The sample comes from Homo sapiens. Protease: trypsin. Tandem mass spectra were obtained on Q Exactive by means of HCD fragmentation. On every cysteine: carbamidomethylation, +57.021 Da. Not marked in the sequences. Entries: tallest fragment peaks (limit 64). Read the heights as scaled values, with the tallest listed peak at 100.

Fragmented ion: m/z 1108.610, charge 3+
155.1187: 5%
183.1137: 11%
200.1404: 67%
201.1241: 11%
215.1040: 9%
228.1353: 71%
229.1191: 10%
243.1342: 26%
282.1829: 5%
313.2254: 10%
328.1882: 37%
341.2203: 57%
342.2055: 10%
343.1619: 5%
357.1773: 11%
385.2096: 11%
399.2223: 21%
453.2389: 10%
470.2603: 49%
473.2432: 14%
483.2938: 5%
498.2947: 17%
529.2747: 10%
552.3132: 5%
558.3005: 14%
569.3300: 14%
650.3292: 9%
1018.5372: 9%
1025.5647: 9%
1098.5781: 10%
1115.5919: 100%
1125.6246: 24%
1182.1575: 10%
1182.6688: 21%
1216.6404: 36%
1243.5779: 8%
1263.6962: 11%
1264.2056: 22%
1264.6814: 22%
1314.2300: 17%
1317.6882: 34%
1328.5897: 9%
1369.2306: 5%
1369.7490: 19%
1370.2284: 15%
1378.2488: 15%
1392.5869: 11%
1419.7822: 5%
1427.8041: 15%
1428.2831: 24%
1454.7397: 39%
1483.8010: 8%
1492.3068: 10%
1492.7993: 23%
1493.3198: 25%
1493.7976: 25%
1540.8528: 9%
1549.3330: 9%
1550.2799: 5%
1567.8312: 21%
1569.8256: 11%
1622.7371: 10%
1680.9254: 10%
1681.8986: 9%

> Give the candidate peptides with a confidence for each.
1. NLLEVQTYISILQQIIHTTPPASIVTSGMR, probability 99%

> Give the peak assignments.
[(183.11, "internal-IS-H2O"), (200.14, "a2"), (201.12, "internal-IS"), (228.14, "b2"), (229.12, "internal-EV"), (243.13, "internal-LE"), (313.23, "a3"), (341.22, "b3"), (342.21, "internal-LEV"), (357.18, "internal-EVQ"), (453.24, "b4-NH3"), (470.26, "b4"), (483.29, "internal-ILQQ"), (558.30, "y11²⁺"), (569.33, "b5"), (650.33, "y6"), (1018.54, "y10"), (1025.56, "y19²⁺"), (1098.58, "y11-NH3"), (1115.59, "y11"), (1125.62, "y21²⁺"), (1182.16, "y22²⁺"), (1182.67, "y22²⁺ isotope"), (1216.64, "y12"), (1263.70, "y23²⁺"), (1264.21, "y23²⁺ isotope"), (1314.23, "y24²⁺"), (1317.69, "y13"), (1369.23, "y25-H2O²⁺"), (1378.25, "y25²⁺"), (1454.74, "y14"), (1483.80, "y27-NH3²⁺"), (1492.31, "y27²⁺"), (1492.80, "y27²⁺ isotope"), (1567.83, "y15"), (1680.93, "y16")]

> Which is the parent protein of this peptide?
Filensin (BFSP1, Q12934), residues 179 to 208.

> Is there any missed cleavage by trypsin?
There are none.

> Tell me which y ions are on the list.
y6, y10, y11, y12, y13, y14, y15, y16, y19, y21, y22, y23, y24, y25 and y27.